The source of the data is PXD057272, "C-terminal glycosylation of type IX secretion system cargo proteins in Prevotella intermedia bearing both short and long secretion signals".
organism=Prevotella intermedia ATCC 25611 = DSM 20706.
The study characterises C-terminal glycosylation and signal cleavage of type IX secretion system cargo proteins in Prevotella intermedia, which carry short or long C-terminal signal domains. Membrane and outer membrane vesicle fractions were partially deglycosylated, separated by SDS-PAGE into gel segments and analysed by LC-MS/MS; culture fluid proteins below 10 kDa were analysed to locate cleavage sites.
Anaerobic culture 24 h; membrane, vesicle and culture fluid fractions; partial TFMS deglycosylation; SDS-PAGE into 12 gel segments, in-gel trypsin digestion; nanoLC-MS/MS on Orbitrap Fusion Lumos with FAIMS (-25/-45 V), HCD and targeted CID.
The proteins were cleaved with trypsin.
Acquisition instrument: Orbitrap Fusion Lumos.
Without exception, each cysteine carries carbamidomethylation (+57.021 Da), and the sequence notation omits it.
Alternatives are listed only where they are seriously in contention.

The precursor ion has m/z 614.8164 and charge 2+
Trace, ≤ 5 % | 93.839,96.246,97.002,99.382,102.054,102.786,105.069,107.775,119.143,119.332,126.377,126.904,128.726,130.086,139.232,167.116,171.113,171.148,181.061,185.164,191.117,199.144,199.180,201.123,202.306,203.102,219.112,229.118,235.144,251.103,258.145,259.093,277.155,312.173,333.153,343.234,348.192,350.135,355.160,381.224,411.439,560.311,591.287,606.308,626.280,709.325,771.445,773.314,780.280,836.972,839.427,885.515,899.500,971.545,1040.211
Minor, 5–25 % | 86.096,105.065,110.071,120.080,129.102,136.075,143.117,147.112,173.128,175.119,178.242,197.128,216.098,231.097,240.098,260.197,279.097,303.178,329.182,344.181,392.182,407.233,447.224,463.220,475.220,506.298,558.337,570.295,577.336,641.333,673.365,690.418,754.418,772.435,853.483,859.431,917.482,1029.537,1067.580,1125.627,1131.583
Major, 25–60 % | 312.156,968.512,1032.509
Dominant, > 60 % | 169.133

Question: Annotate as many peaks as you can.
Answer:
Imm-L/I 86.10
y1-H2O 129.10
y1-NH3 130.09
Imm-Y 136.08
y1 147.11
a2 169.13
b2 197.13
internal-DY-CO 251.10
y2 260.20
internal-YL 277.16
internal-DY 279.10
b3 312.16
y3-CH4SO 343.23
internal-YLA 348.19
internal-DYL 392.18
y3 407.23
a4 447.22
internal-DYLA 463.22
b4 475.22
y4-CH4SO 506.30
y4 570.30
y5-CH4SO 577.34
prec-NH3^2 606.31
y5 641.33
y6-CH4SO 690.42
y6 754.42
y7-CH4SO 853.48
y7 917.48
y8-CH4SO 968.51
y8 1032.51
y9-CH4SO 1067.58
y9 1131.58

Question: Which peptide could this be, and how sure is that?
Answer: PVDYLAYM[Oxidation]LK (0.99)